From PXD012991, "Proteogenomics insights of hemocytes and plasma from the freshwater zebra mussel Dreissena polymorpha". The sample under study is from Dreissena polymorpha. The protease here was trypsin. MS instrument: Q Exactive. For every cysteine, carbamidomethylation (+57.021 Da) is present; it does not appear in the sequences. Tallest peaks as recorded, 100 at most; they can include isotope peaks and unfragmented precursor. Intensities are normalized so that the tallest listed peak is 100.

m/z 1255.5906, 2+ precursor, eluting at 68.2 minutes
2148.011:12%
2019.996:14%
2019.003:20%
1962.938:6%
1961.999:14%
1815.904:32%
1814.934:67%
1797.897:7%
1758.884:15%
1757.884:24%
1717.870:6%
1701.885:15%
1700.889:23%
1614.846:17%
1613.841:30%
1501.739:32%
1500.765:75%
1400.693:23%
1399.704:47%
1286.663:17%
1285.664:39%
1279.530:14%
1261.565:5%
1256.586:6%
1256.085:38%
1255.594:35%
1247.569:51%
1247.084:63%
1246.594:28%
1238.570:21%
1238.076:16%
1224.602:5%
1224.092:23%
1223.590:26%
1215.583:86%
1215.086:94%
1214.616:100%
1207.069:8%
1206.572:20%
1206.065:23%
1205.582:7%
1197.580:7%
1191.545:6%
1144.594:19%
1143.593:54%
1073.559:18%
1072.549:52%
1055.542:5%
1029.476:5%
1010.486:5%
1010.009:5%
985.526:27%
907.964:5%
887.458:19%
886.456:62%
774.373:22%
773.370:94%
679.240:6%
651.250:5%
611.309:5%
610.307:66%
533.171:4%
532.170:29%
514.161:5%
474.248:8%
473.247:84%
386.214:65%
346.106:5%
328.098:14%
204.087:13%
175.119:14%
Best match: QSM[Oxidation]EGFGGSLTNAAASVIYHSPNR
Reliability: very high, 99%
Modifications: oxidation on M3
Precursor mass error: +0.4 ppm
Share of listed intensity explained: 74%
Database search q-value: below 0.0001
Measured neutral mass: 2509.167 Da
Order taken from the database: S2-E4, P22-N23
What each peak is: 1214.616: y11, 773.370: y6, 473.247: y4, 1500.765: y14, 1814.934: y18, 610.307: y5, 386.214: y3, 1247.084: precursor-NH3^2, 886.456: y7, 1143.593: y10, 1072.549: y9, 1399.704: y13, 1285.664: y12, 1256.085: precursor^2 isotope, 1255.594: precursor^2, 1613.841: y15, 532.170: b5-NH3, 1246.594: precursor-H2O^2, 985.526: y8, 1223.590: precursor-CH4SO^2, 1757.884: y17, 1224.092: precursor-CH4SO^2 isotope, 1700.889: y16, 774.373: y6 isotope, 2019.003: y20, 1144.594: y10 isotope, 887.458: y7 isotope, 1073.559: y9 isotope, 1614.846: y15 isotope, 1286.663: y12 isotope, 1758.884: y17 isotope, 1701.885: y16 isotope, 175.119: y1, 2019.996: y20 isotope, 1279.530: b13-NH3, 1961.999: y19, 474.248: y4 isotope, 1797.897: y18-NH3, 1191.545: y23^2, 1256.586: precursor^2 2nd isotope, 679.240: b6-NH3, 346.106: b3-NH3, 1055.542: y9-NH3, 611.309: y5 isotope, 1224.602: precursor-CH4SO^2 2nd isotope, 1010.009: y20^2, 907.964: y18^2, 533.171: b5-NH3 isotope